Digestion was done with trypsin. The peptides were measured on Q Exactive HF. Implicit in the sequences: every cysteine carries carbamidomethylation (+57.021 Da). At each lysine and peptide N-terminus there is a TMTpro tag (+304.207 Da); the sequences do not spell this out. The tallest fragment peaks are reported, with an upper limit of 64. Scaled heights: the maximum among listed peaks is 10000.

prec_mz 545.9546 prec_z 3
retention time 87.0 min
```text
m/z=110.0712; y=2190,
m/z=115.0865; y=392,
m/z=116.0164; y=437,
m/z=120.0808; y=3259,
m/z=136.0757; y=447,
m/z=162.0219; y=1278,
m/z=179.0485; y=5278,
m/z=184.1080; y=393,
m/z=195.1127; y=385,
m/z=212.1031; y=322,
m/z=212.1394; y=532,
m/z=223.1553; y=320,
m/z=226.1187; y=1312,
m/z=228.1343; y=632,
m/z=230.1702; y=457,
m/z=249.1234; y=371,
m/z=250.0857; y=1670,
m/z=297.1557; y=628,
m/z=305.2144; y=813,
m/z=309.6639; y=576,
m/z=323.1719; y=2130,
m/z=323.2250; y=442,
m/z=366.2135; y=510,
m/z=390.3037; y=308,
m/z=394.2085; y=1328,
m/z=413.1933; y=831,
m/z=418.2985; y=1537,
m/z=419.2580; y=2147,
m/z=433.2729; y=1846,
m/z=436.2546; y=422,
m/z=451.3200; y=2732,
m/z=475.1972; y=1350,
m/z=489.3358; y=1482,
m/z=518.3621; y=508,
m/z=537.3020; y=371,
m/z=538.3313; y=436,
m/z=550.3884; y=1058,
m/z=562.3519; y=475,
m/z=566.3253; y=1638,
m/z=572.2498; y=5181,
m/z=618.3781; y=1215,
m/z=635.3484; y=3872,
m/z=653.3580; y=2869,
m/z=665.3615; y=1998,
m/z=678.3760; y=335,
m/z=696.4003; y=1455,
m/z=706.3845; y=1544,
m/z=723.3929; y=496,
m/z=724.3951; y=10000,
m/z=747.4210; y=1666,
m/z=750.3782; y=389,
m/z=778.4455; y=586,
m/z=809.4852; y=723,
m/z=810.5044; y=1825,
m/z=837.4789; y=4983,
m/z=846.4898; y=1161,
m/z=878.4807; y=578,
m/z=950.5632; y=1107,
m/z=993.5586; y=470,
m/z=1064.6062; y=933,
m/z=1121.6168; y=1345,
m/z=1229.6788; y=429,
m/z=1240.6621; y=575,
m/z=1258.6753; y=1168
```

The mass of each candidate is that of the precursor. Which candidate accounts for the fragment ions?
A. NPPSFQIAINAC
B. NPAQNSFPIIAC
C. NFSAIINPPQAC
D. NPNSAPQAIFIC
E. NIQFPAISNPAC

C, peptide NFSAIINPPQAC.

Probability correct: 99%
Assigned peaks:
179.0485,y1
250.0857,y2
475.1972,y4
572.2498,y5
419.2580,b1
566.3253,b2
653.3580,b3
724.3951,b4
837.4789,b5
950.5632,b6
1064.6062,b7
635.3484,b3-H2O
706.3845,b4-H2O
538.3313,a2
696.4003,a4
809.4852,a5
184.1080,int. NP-CO
195.1127,int. PP
212.1031,int. NP
226.1187,int. PQ
228.1343,int. IN
297.1557,int. PQA
323.1719,int. PPQ
394.2085,int. PPQA
120.0808,imm. F
305.2144,whole tag